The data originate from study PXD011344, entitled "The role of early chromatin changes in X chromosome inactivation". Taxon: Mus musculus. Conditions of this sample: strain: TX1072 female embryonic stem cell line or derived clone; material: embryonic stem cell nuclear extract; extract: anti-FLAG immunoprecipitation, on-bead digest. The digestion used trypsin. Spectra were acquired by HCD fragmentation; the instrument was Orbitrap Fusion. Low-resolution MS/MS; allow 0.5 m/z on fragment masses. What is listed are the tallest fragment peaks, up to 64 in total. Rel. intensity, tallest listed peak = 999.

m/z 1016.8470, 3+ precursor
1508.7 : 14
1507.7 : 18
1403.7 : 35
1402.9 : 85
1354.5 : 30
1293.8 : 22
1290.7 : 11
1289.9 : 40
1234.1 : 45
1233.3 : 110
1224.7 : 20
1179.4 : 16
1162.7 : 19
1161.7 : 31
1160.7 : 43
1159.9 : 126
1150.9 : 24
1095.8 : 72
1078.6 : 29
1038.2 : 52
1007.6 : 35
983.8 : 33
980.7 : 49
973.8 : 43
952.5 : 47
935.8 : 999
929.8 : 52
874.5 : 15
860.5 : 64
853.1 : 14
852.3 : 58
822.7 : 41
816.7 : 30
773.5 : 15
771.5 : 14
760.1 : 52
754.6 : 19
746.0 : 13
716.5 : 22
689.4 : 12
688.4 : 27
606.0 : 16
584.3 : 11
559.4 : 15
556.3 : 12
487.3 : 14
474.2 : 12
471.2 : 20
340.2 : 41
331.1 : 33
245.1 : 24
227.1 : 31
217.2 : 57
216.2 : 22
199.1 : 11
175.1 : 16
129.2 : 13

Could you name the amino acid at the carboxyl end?
Arginine, i.e. R.

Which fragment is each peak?
m/z 716.5: y14++
m/z 760.1: y15++ +S
m/z 852.3: y17++ +AI
m/z 980.7: y19++ +EK
m/z 1095.8: y21++ +DD
m/z 1159.9: y22++ +Q
m/z 1233.3: y23++ +F
m/z 822.7: y23+++
m/z 1289.9: y24++ +L
m/z 1354.5: y25++ +E
m/z 1402.9: y26++ +P
m/z 935.8: y26+++
m/z 245.1: b2 +ML
m/z 227.1: b2-H2O
m/z 217.2: a2

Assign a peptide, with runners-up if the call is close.
1) MLPELFQDDEKAISPTSATSSGRTPLTR: 99%

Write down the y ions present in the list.
y14, y15, y17, y19, y21, y22, y23, y24, y25 and y26.